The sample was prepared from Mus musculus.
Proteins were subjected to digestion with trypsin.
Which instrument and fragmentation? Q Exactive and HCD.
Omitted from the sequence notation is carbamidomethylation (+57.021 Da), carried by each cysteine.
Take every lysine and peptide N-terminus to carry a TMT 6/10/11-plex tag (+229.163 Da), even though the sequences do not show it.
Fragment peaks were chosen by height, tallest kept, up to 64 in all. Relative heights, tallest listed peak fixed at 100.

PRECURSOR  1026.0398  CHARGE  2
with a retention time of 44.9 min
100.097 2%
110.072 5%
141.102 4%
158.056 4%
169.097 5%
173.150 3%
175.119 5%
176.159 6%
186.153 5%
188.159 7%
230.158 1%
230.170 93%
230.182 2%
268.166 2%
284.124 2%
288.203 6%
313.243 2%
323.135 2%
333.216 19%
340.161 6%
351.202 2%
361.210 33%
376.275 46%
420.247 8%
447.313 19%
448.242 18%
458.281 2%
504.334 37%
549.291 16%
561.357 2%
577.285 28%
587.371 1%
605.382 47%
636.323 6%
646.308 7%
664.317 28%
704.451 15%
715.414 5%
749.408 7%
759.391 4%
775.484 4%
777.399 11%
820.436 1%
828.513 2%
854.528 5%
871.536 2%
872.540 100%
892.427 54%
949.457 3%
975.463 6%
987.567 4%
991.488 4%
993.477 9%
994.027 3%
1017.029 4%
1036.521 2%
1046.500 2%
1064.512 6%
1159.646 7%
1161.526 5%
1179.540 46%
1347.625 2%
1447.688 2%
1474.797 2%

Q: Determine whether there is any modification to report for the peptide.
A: Nope.

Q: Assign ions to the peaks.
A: int PA-CO (141.102); int PA (169.097); intact tag (230.170); int PAV (268.166); int ADP (284.124); a1 (333.216); b1 (361.210); y1 (376.275); a2 (420.247); y2 (447.313); b2 (448.242); y3 (504.334); a3 (549.291); b3 (577.285); y4-H2O (587.371); y4 (605.382); a4 (636.323); b4-H2O (646.308); b4 (664.317); y5 (704.451); a5 (749.408); b5-H2O (759.391); y6 (775.484); b5 (777.399); y7-H2O (854.528); y7 (872.540); b6 (892.427); b7-H2O (975.463); y8 (987.567); b7 (993.477); parent-H2O++ (1017.029); a8 (1036.521); b8-H2O (1046.500); b8 (1064.512); y10 (1159.646); b9-H2O (1161.526); b9 (1179.540); b11 (1347.625); y13 (1474.797)

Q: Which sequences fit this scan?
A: MSESLDTADPAVTGAK, secure, 99%

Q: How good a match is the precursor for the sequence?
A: By calculation the m/z is 1026.0402, which means an error of -0.4 ppm.

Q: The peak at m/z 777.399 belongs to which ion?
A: The ion b5 accounts for m/z 777.399: the first 5 residues (MSESL), charge 1+.

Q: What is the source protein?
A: Ras-related protein Rab-3A (Rab3a, P63011), residues 187 to 202.